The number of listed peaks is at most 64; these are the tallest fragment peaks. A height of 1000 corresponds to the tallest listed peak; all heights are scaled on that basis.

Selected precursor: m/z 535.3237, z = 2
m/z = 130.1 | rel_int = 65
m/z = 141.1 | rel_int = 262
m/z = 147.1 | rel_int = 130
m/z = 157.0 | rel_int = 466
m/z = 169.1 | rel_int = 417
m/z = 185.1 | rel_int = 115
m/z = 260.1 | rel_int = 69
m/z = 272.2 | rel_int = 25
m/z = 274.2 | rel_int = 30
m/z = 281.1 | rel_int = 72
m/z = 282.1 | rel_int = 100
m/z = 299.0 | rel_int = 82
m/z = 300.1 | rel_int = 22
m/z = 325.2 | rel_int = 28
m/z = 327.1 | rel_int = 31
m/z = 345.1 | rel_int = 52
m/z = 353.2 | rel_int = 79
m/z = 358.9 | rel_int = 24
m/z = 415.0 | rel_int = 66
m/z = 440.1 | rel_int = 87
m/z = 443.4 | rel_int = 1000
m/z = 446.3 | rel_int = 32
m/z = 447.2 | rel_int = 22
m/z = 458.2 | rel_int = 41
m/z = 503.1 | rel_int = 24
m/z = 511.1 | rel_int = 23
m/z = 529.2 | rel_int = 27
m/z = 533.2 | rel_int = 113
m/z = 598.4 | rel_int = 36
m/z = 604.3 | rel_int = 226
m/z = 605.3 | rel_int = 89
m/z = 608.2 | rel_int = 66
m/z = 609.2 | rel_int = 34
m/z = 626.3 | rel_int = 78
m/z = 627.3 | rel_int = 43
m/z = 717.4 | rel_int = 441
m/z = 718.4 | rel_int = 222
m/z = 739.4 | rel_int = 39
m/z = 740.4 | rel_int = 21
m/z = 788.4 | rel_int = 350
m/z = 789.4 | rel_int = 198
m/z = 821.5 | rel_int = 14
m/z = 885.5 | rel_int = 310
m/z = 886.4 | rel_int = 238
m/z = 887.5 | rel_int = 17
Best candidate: AIPAIASWIK, 99%
Modified residues: none; Chemical formula: C52H84N12O12; Calculated monoisotopic mass: 1068.6332 Da; Precursor error: -0.3 ppm; Share of listed intensity explained: 68%; Bonds covered: 8 of 9; Stretches of unproven order: A1-I2
Labelled peaks: y8++ at 443.4 | a2+ at 157.0 | y6+ at 717.4 | y7+ at 788.4 | y8+ at 885.5 | y5+ at 604.3 | y6+ M+1 at 718.4 | y7+ M+1 at 789.4 | y1+ at 147.1 | b2+ at 185.1 | y4+ at 533.2 | b3+ at 282.1 | y5+ M+1 at 605.3 | b4+ at 353.2 | y2+ at 260.1 | y1-NH3+ at 130.1 | y3+ at 446.3 | a4+ at 325.2

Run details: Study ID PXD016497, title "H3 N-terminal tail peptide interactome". Species: Xenopus laevis. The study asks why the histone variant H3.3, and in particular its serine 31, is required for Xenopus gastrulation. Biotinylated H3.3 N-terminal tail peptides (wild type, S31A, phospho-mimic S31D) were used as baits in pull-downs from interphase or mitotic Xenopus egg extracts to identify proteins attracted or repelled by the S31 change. The sample: material: egg extract; extract: biotinylated H3.3 N-terminal tail peptide pull-down, streptavidin beads. Protease for the digest: trypsin. Precursors were fragmented using HCD; instrument: Orbitrap Fusion. Fragment tolerance: 0.5 m/z.